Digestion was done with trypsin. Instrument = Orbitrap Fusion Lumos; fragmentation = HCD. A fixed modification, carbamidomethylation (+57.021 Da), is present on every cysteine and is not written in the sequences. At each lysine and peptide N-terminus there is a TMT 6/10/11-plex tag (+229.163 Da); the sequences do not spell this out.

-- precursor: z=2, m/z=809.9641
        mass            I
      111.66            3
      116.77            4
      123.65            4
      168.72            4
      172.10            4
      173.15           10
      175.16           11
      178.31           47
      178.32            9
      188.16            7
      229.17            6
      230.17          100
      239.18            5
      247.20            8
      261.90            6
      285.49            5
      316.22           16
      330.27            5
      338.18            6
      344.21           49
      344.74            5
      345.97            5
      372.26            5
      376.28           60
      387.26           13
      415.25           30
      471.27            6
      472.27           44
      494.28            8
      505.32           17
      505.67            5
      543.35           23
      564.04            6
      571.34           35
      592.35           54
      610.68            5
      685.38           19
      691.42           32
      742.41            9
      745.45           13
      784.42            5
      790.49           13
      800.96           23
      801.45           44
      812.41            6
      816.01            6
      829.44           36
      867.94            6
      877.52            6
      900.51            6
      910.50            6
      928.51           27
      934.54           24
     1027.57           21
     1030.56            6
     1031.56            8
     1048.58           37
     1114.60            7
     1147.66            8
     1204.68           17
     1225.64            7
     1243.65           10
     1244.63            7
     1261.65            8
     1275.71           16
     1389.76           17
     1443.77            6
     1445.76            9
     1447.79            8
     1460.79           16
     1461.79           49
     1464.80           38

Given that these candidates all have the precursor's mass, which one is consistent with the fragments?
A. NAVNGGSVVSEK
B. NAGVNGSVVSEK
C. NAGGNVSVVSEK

Candidate B. The b and y ion matches total 18 for A, 22 for B and 18 for C.

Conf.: 99%
Fragment assignments:
376.28	y1
505.32	y2
592.35	y3
691.42	y4
790.49	y5
877.52	y6
934.54	y7
1048.58	y8
1147.66	y9
1204.68	y10
1275.71	y11
344.21	b1
415.25	b2
472.27	b3
571.34	b4
685.38	b5
742.41	b6
829.44	b7
928.51	b8
1027.57	b9
1114.60	b10
1243.65	b11
1031.56	y8-NH3
812.41	b7-NH3
910.50	b8-H2O
1225.64	b11-H2O
316.22	a1
387.26	a2
543.35	a4
900.51	a8
800.96	prec-H2O++
801.45	prec-NH3++
230.17	tag ion